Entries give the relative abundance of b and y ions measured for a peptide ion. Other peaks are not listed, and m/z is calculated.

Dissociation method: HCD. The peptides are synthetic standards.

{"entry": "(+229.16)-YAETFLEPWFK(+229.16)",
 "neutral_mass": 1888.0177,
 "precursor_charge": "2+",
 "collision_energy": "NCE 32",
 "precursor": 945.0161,
 "MZ": [376.276, 393.234, 464.271, 523.344, 593.313, 694.361, 709.423, 806.476, 841.429, 935.519, 954.513, 1048.603, 1083.556, 1180.609, 1195.671, 1296.719, 1366.688, 1425.762, 1496.799, 1513.756],
 "I": [26.0, 23.0, 15.0, 22.0, 27.0, 20.0, 5.0, 100.0, 25.0, 20.0, 28.0, 13.0, 64.0, 3.0, 9.0, 9.0, 4.0, 5.0, 8.0, 3.0],
 "annotation": ["y1", "b1", "b2", "y2", "b3", "b4", "y3", "y4", "b5", "y5", "b6", "y6", "b7", "b8", "y7", "y8", "b9", "y9", "y10", "b10"]}

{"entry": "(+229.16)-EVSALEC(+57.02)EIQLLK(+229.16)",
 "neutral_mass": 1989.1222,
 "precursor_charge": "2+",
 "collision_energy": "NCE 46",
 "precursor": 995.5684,
 "MZ": [359.213, 376.276, 458.281, 489.360, 545.313, 602.444, 616.350, 729.434, 843.586, 858.477, 1018.508, 1147.550, 1260.634],
 "I": [100.0, 40.0, 40.0, 19.0, 58.0, 9.0, 55.0, 25.0, 2.0, 21.0, 7.0, 9.0, 2.0],
 "annotation": ["b1", "y1", "b2", "y2", "b3", "y3", "b4", "b5", "y5", "b6", "b7", "b8", "b9"]}

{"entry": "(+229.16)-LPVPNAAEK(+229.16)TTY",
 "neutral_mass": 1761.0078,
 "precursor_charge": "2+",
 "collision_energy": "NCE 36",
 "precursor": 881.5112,
 "MZ": [343.254, 440.307, 471.261, 539.375, 612.327, 689.927, 710.388, 740.450, 741.434, 750.471, 790.974, 821.508, 870.477, 892.545, 941.514, 1012.551, 1021.588, 1126.594, 1223.647, 1322.715, 1419.768],
 "I": [100.0, 25.0, 1.0, 37.0, 12.0, 7.0, 1.0, 5.0, 28.0, 5.0, 3.0, 5.0, 20.0, 3.0, 26.0, 15.0, 5.0, 9.0, 91.0, 7.0, 62.0],
 "annotation": ["b1", "b2", "y6²⁺", "b3", "y9²⁺", "b9²⁺", "y11²⁺", "b10²⁺", "y4", "b5", "b11²⁺", "b6", "y5", "b7", "y6", "y7", "b8", "y8", "y9", "y10", "y11"]}

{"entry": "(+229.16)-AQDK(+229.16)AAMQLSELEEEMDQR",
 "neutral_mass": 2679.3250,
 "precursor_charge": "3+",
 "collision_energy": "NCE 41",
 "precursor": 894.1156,
 "MZ": [175.119, 301.207, 303.178, 418.204, 429.266, 451.279, 486.798, 522.316, 544.293, 549.245, 587.836, 651.866, 678.288, 708.408, 751.924, 807.330, 816.445, 901.551, 936.373, 1043.625, 1049.457, 1265.531, 1378.615],
 "I": [23.0, 13.0, 100.0, 3.0, 7.0, 9.0, 15.0, 32.0, 28.0, 6.0, 18.0, 32.0, 6.0, 8.0, 4.0, 6.0, 10.0, 3.0, 4.0, 4.0, 4.0, 5.0, 3.0],
 "annotation": ["y1", "b1", "y2", "y3", "b2", "b4²⁺", "b5²⁺", "b6²⁺", "b3", "y4", "b7²⁺", "b8²⁺", "y5", "b9²⁺", "b10²⁺", "y6", "b11²⁺", "b4", "y7", "b6", "y8", "y10", "y11"]}

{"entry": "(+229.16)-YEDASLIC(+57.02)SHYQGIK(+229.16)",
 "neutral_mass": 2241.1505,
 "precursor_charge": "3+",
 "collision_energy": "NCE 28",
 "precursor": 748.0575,
 "MZ": [376.276, 487.785, 489.360, 522.276, 531.301, 546.381, 611.316, 637.303, 667.858, 674.440, 703.335, 784.866, 795.372, 803.435, 837.503, 848.896, 877.406, 908.456, 933.948, 974.562, 1021.540, 1181.571, 1221.625, 1268.603],
 "I": [78.0, 35.0, 25.0, 12.0, 25.0, 86.0, 24.0, 21.0, 13.0, 90.0, 88.0, 72.0, 17.0, 27.0, 100.0, 69.0, 17.0, 35.0, 17.0, 14.0, 32.0, 17.0, 17.0, 29.0],
 "annotation": ["y1", "y6²⁺", "y2", "b2", "y7²⁺", "y3", "y8²⁺", "b3", "y9²⁺", "y4", "b10²⁺", "b11²⁺", "b5", "y12²⁺", "y5", "b12²⁺", "b13²⁺", "b6", "b14²⁺", "y6", "b7", "b8", "y8", "b9"]}

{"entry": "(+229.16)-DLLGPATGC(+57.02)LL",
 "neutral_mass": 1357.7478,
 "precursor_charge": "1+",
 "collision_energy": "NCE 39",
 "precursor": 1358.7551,
 "MZ": [245.186, 345.197, 405.217, 458.281, 571.365, 628.387, 725.440, 731.376, 796.477, 897.524, 954.546, 1114.576],
 "I": [2.0, 100.0, 1.0, 80.0, 43.0, 35.0, 7.0, 2.0, 10.0, 3.0, 3.0, 2.0],
 "annotation": ["y2", "b1", "y3", "b2", "b3", "b4", "b5", "y7", "b6", "b7", "b8", "b9"]}

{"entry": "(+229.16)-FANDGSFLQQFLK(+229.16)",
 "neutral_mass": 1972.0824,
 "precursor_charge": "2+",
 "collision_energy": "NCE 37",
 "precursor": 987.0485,
 "MZ": [376.276, 377.239, 448.276, 489.360, 562.319, 636.428, 677.346, 734.367, 764.487, 821.399, 892.545, 968.468, 1005.629, 1081.552, 1152.698, 1209.610, 1239.730, 1296.751, 1337.669, 1411.778, 1484.737, 1525.821, 1596.858, 1597.821],
 "I": [92.0, 52.0, 31.0, 44.0, 21.0, 44.0, 100.0, 14.0, 32.0, 33.0, 24.0, 42.0, 17.0, 32.0, 9.0, 26.0, 5.0, 31.0, 18.0, 5.0, 11.0, 6.0, 8.0, 9.0],
 "annotation": ["y1", "b1", "b2", "y2", "b3", "y3", "b4", "b5", "y4", "b6", "y5", "b7", "y6", "b8", "y7", "b9", "y8", "y9", "b10", "y10", "b11", "y11", "y12", "b12"]}

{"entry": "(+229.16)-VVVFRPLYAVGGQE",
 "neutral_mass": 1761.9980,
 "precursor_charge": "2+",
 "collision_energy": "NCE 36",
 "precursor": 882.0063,
 "MZ": [276.119, 329.239, 428.307, 489.230, 527.375, 602.376, 637.895, 674.444, 687.429, 715.940, 744.450, 808.480, 830.545, 933.468, 1236.637, 1274.782, 1335.706, 1430.872, 1434.774],
 "I": [10.0, 100.0, 59.0, 7.0, 41.0, 15.0, 28.0, 19.0, 18.0, 12.0, 15.0, 19.0, 9.0, 10.0, 15.0, 8.0, 23.0, 11.0, 39.0],
 "annotation": ["y2", "b1", "b2", "y5", "b3", "b8²⁺", "b9²⁺", "b4", "b10²⁺", "b11²⁺", "b12²⁺", "b13²⁺", "b5", "y9", "y11", "b9", "y12", "b11", "y13"]}

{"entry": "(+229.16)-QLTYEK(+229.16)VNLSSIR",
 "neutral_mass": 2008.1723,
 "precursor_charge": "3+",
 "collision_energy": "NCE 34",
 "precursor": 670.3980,
 "MZ": [175.119, 358.229, 471.313, 572.361, 573.364, 611.366, 660.900, 689.394, 717.922, 719.417, 769.941, 774.464, 788.462, 817.980, 826.483, 861.496, 864.466, 918.038],
 "I": [100.0, 71.4, 28.6, 28.6, 42.8, 42.8, 28.6, 14.3, 42.8, 28.6, 28.6, 28.6, 14.3, 14.3, 28.6, 28.6, 14.3, 28.6],
 "annotation": ["y1", "b1", "b2", "b3", "y8²⁺", "b6²⁺", "b7²⁺", "y6", "b8²⁺", "y10²⁺", "y11²⁺", "b9²⁺", "y7", "b10²⁺", "y12²⁺", "b11²⁺", "b5", "b12²⁺"]}

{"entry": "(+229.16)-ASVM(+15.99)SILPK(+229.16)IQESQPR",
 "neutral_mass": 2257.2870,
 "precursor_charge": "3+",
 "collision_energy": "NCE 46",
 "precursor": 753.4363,
 "MZ": [175.119, 272.172, 301.207, 388.239, 400.230, 487.262, 487.308, 607.856, 616.305, 634.343, 656.383, 712.925, 721.375, 744.363, 769.467, 834.459, 857.448, 886.501, 1214.705, 1311.758, 1424.842],
 "I": [32.0, 48.0, 81.0, 100.0, 11.0, 30.0, 47.0, 2.0, 11.0, 16.0, 48.0, 8.0, 15.0, 14.0, 8.0, 3.0, 14.0, 2.0, 3.0, 24.0, 2.0],
 "annotation": ["y1", "y2", "b1", "b2", "y3", "y4", "b3", "y8²⁺", "y5", "b4", "y9²⁺", "y10²⁺", "b5", "y6", "y11²⁺", "b6", "y7", "y13²⁺", "y8", "y9", "y10"]}